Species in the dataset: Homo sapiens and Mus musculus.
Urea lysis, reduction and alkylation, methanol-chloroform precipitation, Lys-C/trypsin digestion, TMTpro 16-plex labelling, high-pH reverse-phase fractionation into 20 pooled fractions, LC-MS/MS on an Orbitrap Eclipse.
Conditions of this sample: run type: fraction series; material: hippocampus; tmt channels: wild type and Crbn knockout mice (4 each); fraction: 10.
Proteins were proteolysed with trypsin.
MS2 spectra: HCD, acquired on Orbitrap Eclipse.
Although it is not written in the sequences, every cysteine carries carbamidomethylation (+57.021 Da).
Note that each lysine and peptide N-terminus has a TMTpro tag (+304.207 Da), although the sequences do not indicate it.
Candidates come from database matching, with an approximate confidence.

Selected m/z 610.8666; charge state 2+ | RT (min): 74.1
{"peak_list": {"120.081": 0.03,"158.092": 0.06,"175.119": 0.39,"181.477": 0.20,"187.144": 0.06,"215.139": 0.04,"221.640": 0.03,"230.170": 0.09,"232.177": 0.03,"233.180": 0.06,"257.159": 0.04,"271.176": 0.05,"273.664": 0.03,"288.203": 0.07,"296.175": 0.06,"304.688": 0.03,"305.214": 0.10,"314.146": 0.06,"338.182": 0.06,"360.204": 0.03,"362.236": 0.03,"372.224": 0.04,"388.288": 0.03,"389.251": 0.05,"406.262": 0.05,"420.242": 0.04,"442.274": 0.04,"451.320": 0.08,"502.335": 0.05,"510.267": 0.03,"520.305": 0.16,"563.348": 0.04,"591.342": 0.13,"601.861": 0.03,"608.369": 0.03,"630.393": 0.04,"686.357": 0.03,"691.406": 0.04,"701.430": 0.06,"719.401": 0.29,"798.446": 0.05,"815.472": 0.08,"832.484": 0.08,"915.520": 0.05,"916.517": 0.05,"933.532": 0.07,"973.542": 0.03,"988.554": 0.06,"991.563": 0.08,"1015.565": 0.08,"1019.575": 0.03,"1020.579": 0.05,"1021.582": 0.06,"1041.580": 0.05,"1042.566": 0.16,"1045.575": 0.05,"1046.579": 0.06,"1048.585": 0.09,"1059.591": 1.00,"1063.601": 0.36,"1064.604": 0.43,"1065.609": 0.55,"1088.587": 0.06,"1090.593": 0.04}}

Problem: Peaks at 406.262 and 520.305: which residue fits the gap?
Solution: The separation is 114.043, consistent with asparagine (N) at residue mass 114.043.

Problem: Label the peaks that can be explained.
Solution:
175.119: y1 +R
288.203: y2 +I
389.251: y3 +T
502.335: y4 +L
630.393: y5 +Q
701.430: y6 +A
815.472: y7 +N
406.262: b1 +T
520.305: b2 +N
591.342: b3 +A
719.401: b4 +Q
832.484: b5 +L
933.532: b6 +T
158.092: y1-NH3
271.176: y2-NH3
372.224: y3-NH3
798.446: y7-NH3
915.520: b6-H2O
563.348: a3
691.406: a4
601.861: p-H2O²⁺
314.146: NAQ internal
305.214: intact tag
916.517: b6-H2O+i

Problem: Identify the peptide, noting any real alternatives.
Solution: TNAQLTIR
Estimated confidence: 99%
Other possibilities: nothing close

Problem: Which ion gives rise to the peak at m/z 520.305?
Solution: The ion observed at m/z 520.305 is b2. It represents the first 2 residues (TN), charge 1+.

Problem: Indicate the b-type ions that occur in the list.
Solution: b1, b2, b3, b4, b5 and b6.